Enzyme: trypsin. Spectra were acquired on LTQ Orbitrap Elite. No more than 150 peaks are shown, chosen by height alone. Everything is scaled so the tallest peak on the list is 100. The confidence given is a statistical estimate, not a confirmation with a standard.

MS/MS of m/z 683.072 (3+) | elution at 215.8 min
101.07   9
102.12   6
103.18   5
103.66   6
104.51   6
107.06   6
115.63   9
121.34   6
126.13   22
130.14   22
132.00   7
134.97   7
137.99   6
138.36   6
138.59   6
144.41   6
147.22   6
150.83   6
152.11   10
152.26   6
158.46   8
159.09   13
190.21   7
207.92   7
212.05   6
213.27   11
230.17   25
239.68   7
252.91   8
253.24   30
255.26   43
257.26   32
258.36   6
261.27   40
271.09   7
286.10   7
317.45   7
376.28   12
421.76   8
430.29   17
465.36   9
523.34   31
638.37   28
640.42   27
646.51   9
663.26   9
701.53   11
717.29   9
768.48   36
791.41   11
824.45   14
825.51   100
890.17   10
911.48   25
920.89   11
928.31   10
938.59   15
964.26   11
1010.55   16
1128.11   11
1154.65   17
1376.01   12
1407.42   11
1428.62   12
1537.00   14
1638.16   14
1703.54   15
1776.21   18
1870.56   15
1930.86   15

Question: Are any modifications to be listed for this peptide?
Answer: Yes, a TMT 6/10/11-plex tag on the N-terminus and a TMT 6/10/11-plex tag on K14.

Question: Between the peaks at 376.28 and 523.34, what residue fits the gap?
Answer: Observed 147.06, residue mass 147.07, matched to phenylalanine (F).

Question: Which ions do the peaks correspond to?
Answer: 376.28 [y1 +K[TMT6plex]], 523.34 [y2 +F], 638.37 [y3 +D], 824.45 [y4 +W], 911.48 [y5 +S], 1010.55 [y6 +V], 430.29 [b2 +[TMT6plex]-LS], 640.42 [b4 +PL], 768.48 [b5 +Q], 825.51 [b6 +G], 938.59 [b7 +I], 101.07 [immonium Q], 159.09 [immonium W], 230.17 [intact tag], 126.13 [tag reporter], 130.14 [tag reporter]

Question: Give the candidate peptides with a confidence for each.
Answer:
  [TMT6plex]-LSPLQGIVVSWDFK[TMT6plex] [very high]

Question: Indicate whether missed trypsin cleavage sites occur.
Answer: Missed sites: 0.